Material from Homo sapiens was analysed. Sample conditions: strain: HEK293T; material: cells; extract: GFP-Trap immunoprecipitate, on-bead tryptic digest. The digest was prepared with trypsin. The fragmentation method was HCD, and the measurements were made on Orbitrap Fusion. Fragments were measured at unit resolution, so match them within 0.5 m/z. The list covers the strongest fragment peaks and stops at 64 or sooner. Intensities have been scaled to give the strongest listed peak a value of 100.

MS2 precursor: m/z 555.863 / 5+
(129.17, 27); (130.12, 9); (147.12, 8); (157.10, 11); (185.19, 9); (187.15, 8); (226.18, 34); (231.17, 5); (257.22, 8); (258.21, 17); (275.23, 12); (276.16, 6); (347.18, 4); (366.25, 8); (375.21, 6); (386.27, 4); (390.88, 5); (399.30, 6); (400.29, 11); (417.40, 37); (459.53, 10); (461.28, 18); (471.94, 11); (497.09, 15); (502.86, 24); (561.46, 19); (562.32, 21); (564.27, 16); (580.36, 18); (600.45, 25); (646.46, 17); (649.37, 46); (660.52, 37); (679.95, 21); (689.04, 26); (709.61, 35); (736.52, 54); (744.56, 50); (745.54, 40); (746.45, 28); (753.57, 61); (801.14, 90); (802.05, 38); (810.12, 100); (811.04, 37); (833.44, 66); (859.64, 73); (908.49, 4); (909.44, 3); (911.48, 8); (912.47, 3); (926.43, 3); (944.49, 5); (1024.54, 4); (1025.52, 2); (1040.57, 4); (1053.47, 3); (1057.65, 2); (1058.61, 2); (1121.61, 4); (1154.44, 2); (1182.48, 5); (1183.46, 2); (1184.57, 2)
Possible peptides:
- RENFC[Glutathione]NIHVSLVPQPSSTGEQK - 85%
Bond coverage: 14 of 21 | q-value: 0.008 | Protein: CTP synthase 1 (CTPS1, P17812) | Taxon: Homo sapiens | Stretches of unproven order: R1-N3, F4-C5, N6-I7, V9-S10, P13-Q14, G19-E20
Ion assignments: a1 or y1-H2O 129.17, y1 147.12, y4^2+ 231.17, y2-H2O 257.22, a2 or y2-NH3 258.21, y2 275.23, y3-H2O 386.27, b3 400.29, y8^2+ 417.40, y4 461.28, y5 562.32, y6 649.37, b8^2+ 660.52, b16^3+ or b9^2+ 709.61, y7 736.52, b10^2+ 753.57, b11-H2O^2+ 801.14, b11^2+ 810.12, y8 833.44, b12^2+ 859.64, y17^2+ 911.48, y9-NH3 944.49, y10-H2O 1040.57, y10 1058.61, b7 1182.48, b7 isotope 1183.46